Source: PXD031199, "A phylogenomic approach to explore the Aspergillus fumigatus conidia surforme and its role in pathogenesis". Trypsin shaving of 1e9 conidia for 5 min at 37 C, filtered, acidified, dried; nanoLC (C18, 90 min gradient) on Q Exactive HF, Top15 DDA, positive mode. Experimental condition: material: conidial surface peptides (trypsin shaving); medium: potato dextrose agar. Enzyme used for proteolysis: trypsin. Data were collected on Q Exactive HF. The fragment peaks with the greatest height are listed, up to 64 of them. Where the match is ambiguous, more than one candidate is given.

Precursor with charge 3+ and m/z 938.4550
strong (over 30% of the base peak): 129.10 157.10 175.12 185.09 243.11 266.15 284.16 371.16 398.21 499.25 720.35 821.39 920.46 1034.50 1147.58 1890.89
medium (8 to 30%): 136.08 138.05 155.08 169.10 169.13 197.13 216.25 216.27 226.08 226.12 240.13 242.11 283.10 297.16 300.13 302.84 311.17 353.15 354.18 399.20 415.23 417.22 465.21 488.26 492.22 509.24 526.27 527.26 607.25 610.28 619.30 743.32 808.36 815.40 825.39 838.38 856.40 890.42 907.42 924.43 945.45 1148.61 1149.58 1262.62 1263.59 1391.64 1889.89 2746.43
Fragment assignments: 175.12 y1+ +R; 417.22 y3+ +NQ; 488.26 y4+ +A; 619.30 y5+ +M; 720.35 y6+ +T; 821.39 y7+ +T; 920.46 y8+ +V; 1034.50 y9+ +N; 1147.58 y10+ +L; 1262.62 y11+ +D; 1391.64 y12+ +E; 1889.89 y17+; 945.45 y17++; 185.09 b2+ +SP; 284.16 b3+ +V; 398.21 b4+ +N; 526.27 b5+ +Q; 825.39 b9+; 890.42 b18++; 266.15 b3-H2O+; 509.24 b5-NH3+; 808.36 b9-NH3+; 907.42 b10-NH3+; 157.10 a2+; 155.08 internal-PG; 169.13 internal-PV-CO; 197.13 internal-PV; 242.11 internal-PGS; 243.11 internal-NQ; 300.13 internal-NQG; 311.17 internal-PVN; 371.16 internal-PGSE; 499.25 internal-PGSEK; 1890.89 y17+ isotope
Candidate sequences: {"SPVNQGANGVPGSEKEDLNVTTMANQR": 0.99}
Elemental formula: C114H189N37O44S
Error: +0.8 ppm
Precursor neutral mass: 2812.343 Da